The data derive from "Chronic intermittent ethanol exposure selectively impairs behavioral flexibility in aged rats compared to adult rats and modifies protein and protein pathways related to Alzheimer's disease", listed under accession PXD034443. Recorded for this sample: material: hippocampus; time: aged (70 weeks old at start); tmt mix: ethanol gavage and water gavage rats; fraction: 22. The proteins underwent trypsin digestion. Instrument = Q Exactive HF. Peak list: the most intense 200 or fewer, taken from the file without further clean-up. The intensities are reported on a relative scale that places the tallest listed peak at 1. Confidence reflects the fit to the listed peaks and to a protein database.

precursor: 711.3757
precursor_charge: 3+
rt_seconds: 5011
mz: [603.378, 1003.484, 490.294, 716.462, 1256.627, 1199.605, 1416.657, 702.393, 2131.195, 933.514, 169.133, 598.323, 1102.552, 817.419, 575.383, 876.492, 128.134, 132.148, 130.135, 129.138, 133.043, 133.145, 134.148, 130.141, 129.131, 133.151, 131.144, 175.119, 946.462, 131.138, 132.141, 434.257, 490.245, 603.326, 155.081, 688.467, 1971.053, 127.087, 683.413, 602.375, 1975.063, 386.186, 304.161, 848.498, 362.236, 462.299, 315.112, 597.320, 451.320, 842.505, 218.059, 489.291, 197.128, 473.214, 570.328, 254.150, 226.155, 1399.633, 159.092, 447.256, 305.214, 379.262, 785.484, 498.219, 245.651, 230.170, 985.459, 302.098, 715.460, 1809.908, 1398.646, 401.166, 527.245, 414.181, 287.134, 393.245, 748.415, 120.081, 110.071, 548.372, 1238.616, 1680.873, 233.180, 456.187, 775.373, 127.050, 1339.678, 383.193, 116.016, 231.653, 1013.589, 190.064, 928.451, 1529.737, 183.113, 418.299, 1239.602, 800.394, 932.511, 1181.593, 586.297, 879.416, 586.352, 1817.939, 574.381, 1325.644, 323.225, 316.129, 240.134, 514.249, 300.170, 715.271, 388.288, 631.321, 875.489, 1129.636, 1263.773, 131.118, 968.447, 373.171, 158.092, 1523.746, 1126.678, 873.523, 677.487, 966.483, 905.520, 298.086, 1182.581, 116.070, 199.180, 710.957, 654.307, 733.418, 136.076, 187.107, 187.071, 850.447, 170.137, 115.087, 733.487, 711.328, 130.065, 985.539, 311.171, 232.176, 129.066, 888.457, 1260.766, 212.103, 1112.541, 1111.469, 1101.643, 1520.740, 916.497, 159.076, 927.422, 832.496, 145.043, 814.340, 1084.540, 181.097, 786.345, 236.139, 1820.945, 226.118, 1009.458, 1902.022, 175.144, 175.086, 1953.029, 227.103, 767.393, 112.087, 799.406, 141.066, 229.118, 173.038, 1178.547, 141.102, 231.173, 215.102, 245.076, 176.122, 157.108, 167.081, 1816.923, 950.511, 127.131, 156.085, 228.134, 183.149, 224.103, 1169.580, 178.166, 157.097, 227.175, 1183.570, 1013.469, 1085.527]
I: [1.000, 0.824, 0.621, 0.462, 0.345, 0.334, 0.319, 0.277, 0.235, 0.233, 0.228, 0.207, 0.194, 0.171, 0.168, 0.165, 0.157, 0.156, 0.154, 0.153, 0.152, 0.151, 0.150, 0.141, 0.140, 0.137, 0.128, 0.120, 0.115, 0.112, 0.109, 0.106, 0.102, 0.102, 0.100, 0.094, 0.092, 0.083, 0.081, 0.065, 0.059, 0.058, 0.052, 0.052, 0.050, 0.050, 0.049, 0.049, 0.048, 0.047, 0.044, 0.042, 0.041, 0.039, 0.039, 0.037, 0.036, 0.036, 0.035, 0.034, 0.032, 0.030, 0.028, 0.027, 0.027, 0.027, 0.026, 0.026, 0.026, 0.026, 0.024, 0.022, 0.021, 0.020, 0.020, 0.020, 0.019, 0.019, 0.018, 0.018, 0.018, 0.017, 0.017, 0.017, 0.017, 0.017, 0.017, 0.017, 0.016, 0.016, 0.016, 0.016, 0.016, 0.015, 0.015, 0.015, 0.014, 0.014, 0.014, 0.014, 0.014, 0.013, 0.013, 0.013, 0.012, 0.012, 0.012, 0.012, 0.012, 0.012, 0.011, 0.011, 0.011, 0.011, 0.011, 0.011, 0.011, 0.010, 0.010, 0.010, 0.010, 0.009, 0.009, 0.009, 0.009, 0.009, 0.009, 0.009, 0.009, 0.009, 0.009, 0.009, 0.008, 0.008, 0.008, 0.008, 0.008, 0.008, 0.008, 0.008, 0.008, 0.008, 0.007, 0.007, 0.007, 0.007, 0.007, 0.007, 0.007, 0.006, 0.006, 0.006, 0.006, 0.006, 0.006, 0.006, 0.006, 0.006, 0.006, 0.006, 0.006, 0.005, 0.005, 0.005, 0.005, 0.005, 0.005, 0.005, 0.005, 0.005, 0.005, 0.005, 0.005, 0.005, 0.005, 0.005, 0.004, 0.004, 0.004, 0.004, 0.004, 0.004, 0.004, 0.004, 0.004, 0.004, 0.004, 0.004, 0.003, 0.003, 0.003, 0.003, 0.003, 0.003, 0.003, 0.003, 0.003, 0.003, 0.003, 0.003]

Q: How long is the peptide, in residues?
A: Residues: 16.

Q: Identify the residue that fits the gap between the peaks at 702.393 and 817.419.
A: The residue mass of aspartate (D) is 115.027, which matches the gap of 115.026.

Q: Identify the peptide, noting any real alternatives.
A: (tmtpro)-GQLIC(cam)GPVGEDVLWER, 0.99

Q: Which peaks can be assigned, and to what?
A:
* 112.09 = immonium R-17
* 127.09 = int(GP-28)
* 127.13 = reporter
* 128.13 = reporter
* 129.13 = reporter
* 129.14 = reporter
* 130.14 = reporter
* 130.14 = reporter
* 131.14 = reporter
* 131.14 = reporter
* 132.14 = reporter
* 132.15 = reporter
* 133.04 = immonium C(cam)
* 133.15 = reporter
* 133.15 = reporter
* 134.15 = reporter
* 155.08 = int(GP)
* 156.09 = int(GP) M+1
* 157.10 = int(VG)
* 157.11 = y1-18
* 158.09 = y1-17
* 159.08 = int(GE-28)
* 159.09 = immonium W
* 169.13 = int(PV-28)
* 170.14 = int(PV-28) M+1
* 175.12 = y1
* 176.12 = y1 M+1
* 187.07 = int(GE)
* 187.11 = int(DV-28)
* 190.06 = int(C(cam)G-28)
* 197.13 = int(PV)
* 199.18 = int(LI-28)
* 215.10 = int(DV)
* 218.06 = int(C(cam)G)
* 227.18 = int(LI)
* 245.08 = int(ED)
* 254.15 = int(GPV)
* 287.13 = y2-17
* 300.17 = int(LW)
* 302.10 = int(GED)
* 304.16 = y2
* 305.21 = intact tag
* 311.17 = int(GPVG)
* 315.11 = int(C(cam)GP)
* 316.13 = int(WE)
* 362.24 = b1
* 383.19 = int(PVGE)
* 401.17 = int(VGED)
* 414.18 = int(C(cam)GPV)
* 462.30 = a2
* 473.21 = y3-17
* 490.25 = y3
* 490.29 = b2
* 498.22 = int(PVGED)
* 575.38 = a3
* 586.30 = y4-17
* 586.35 = b3-17
* 603.33 = y4
* 603.38 = b3
* 688.47 = a4
* 702.39 = y5
* 716.46 = b4
* 799.41 = y6-18
* 800.39 = y6-17
* 817.42 = y6
* 848.50 = a5
* 876.49 = b5
* 905.52 = a6
* 928.45 = y7-18
* 933.51 = b6
* 946.46 = y7
* 1003.48 = y8
* 1084.54 = y9-18
* 1085.53 = y9-17
* 1101.64 = a8
* 1102.55 = y9
* 1129.64 = b8
* 1181.59 = y10-18
* 1182.58 = y10-17
* 1199.61 = y10
* 1238.62 = y11-18
* 1239.60 = y11-17
* 1256.63 = y11
* 1398.65 = y12-18
* 1399.63 = y12-17
* 1416.66 = y12
* 1529.74 = y13

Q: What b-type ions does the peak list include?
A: b1, b2, b3, b4, b5, b6 and b8.

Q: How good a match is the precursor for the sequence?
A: m/z calculated: 711.3758. Resulting error: -0.2 ppm.